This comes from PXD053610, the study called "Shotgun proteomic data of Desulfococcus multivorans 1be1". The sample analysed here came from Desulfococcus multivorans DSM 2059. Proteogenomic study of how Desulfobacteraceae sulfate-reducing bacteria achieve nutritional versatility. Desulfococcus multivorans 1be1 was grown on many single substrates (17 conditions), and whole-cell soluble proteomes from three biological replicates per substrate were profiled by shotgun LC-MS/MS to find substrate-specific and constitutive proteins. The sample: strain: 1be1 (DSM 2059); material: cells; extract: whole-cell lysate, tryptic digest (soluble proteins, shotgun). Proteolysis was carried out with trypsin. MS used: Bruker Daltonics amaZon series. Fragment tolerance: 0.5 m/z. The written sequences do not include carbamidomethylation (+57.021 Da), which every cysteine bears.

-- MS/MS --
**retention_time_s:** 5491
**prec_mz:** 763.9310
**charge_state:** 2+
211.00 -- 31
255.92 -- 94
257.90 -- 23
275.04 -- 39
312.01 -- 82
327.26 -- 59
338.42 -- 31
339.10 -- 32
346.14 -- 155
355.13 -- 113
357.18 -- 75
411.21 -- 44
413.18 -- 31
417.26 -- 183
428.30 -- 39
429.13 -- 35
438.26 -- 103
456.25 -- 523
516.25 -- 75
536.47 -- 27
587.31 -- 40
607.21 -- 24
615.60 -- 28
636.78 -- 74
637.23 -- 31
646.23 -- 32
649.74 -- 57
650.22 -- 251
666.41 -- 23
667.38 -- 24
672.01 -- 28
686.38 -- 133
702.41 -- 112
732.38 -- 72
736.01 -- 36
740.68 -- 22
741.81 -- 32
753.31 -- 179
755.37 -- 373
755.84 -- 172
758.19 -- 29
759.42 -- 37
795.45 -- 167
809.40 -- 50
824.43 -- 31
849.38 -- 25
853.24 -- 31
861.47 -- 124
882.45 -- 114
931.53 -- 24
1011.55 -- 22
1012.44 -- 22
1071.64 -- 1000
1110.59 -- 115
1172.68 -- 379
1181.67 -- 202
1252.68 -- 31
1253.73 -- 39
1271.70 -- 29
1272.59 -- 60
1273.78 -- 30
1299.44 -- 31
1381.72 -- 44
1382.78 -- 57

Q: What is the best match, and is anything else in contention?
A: GVVVTPLESEVAAQK
Match confidence: 99%

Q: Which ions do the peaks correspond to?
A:
  275.04 y2
  327.26 a4
  346.14 y3
  355.13 b4
  417.26 y4
  428.30 a5
  438.26 b5-H2O
  456.25 b5
  516.25 y5
  666.41 b7
  686.38 y13++
  732.38 y7
  755.37 precursor-H2O++
  755.84 precursor-NH3++
  795.45 b8
  861.47 y8
  882.45 b9
  1011.55 b10
  1071.64 y10
  1110.59 b11
  1172.68 y11
  1181.67 b12
  1252.68 b13
  1253.73 y12-H2O
  1271.70 y12

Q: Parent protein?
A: Uncharacterized protein (dsmv_0769, S7UPU0), residues 59 to 73.

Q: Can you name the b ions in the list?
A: b4, b5, b7, b8, b9, b10, b11, b12 and b13.

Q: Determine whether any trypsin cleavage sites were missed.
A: None.